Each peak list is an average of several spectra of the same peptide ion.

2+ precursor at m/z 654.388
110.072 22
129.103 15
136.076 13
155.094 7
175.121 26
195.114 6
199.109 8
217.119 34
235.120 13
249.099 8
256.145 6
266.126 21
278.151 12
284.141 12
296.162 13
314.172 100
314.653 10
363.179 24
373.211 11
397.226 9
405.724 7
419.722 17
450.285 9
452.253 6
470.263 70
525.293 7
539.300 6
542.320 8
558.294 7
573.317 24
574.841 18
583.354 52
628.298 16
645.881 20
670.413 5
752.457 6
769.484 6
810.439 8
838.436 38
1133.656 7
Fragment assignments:
175.12  y1+ +R
542.32  y4+ +PNR
670.41  y5+ +K
769.48  y6+ +V
583.35  y9++ +PWL
539.30  b5+
1133.66  b10+
525.29  y4-NH3+
752.46  y6-NH3+
574.84  y9-NH3++
645.88  precursor-NH3++
397.23  internal PWL
Likeliest peptide: AAPWLVKPNRR [firm]
Mods: none
Share of listed intensity explained: 24%
Bond coverage: 5 of 10
From protein: 1-phosphofructokinase (fruK, P0AEW9)
Protein's organism: Escherichia coli

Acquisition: The sample is from Escherichia coli. The method of fragmentation was HCD.